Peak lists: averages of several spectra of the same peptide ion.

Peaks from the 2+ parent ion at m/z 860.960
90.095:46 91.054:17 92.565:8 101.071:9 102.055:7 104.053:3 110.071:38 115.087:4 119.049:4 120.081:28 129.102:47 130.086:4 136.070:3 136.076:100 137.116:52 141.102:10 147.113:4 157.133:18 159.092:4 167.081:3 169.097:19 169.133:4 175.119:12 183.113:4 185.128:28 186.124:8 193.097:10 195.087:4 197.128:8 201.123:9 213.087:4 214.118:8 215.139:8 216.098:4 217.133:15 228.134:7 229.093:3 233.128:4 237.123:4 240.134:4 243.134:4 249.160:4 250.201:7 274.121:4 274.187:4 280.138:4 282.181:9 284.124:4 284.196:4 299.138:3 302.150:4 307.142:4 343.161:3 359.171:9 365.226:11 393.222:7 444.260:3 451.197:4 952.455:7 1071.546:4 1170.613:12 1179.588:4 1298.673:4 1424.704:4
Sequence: ALIPFGGIKMIEGSC[Carbamidomethyl]K (highly likely)
Modifications: carbamidomethylation on C15
Calculated mass: 1719.9052 Da
Matched intensity: 23%
Bond coverage: 6 of 15
From protein: Formate acetyltransferase 1 (pflB, P09373)
Order taken from the database: A1-L2, I3-F5, G6-I8, K9-E12, G13-S14
Annotation:
102.055 immonium E
104.053 immonium M
120.081 immonium F
129.102 y1-H2O
130.086 y1-NH3
147.113 y1
157.133 a2
185.128 b2
307.142 y2
451.197 y4
952.455 y8
1179.588 y11

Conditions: Biological source: Escherichia coli. Which fragmentation method? HCD.